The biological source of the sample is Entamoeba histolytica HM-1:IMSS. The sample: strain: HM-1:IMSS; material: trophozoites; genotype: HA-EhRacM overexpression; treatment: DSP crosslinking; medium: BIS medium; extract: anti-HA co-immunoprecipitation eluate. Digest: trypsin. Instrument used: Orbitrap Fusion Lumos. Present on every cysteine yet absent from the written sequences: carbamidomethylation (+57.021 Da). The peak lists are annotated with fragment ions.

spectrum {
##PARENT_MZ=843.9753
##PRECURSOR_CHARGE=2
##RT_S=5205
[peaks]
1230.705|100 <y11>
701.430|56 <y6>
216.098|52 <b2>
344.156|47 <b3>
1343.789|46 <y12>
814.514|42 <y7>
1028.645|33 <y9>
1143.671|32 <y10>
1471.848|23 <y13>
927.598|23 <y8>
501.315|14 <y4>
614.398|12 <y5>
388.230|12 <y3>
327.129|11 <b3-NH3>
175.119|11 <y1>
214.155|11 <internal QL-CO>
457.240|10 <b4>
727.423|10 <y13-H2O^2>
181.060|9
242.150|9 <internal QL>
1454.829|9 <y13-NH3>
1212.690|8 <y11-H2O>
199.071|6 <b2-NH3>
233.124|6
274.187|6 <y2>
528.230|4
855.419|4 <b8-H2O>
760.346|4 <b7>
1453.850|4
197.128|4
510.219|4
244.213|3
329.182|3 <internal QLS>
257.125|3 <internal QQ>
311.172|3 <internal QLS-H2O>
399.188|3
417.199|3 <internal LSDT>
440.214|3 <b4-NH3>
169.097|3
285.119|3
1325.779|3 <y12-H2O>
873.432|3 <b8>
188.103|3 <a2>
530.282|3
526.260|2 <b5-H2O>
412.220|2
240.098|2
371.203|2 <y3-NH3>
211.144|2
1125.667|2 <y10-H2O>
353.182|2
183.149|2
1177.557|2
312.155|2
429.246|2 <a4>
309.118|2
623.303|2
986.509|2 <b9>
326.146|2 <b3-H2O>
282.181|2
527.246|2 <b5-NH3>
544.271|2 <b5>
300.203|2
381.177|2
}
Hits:
1) SQQLSDTLISLLNVR, very high, 99%
Mods: none | Molecular formula: C72H127N21O25 | Cleavages seen: 13 of 14 | Source protein: Uncharacterized protein (EHI_001980, C4M5L2) | Species: Entamoeba histolytica | Order not shown by the fragments: S1-Q2